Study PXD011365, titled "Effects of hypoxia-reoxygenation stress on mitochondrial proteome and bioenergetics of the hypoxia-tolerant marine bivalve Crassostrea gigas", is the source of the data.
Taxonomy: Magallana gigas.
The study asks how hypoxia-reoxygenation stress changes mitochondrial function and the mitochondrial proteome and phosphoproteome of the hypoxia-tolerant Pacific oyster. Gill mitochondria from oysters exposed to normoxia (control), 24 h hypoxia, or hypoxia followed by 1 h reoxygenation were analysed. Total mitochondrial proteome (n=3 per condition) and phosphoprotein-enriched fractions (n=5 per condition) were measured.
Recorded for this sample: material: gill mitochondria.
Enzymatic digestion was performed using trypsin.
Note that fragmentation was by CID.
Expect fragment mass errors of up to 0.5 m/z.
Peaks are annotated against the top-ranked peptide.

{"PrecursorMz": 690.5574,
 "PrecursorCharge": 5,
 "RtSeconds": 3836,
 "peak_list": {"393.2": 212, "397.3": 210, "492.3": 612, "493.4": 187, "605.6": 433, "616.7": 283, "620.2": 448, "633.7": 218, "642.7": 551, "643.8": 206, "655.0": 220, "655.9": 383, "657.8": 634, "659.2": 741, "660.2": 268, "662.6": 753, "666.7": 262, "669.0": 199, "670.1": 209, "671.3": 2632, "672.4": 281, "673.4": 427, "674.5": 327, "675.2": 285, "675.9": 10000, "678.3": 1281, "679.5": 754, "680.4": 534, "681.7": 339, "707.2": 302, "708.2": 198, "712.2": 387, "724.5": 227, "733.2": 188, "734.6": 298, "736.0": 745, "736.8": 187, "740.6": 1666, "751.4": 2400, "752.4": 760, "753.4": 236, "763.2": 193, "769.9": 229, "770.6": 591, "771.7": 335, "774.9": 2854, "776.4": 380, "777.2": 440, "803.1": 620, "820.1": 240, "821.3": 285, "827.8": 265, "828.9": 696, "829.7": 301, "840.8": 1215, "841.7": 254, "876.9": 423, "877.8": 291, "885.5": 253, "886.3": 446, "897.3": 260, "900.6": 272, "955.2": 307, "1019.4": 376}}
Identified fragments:
* 393.2 = y3
* 751.4 = b8
* 840.8 = b16^2
* 752.4 = b8 M+1
Likeliest peptide: AAVIHGSDLRDM(+15.99)TPAQIDEVLKNHSEIVFAR (prob. 0.90)
Calculated monoisotopic mass: 3447.7569 Da
Backbone bonds with an ion: 3 of 30
Organism: Magallana gigas
Measured neutral mass: 3447.751 Da